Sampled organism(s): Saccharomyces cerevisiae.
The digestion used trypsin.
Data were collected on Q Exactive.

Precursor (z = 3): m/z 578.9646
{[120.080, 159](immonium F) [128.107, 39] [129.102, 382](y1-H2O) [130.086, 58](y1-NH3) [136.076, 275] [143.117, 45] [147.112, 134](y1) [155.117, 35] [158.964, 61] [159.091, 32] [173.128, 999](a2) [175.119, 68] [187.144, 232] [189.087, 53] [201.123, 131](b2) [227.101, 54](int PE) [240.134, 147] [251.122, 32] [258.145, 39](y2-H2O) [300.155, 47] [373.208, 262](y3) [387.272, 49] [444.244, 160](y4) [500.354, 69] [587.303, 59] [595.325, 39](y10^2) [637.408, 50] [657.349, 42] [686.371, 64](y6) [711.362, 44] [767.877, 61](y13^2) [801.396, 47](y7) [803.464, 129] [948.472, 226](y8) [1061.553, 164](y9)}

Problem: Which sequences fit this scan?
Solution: TVDTEKLFDLEAPEK
Estimated confidence: 0.99
Close rivals: nothing close

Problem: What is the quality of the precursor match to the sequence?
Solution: The calculated m/z is 578.9647, so the error is -0.2 ppm.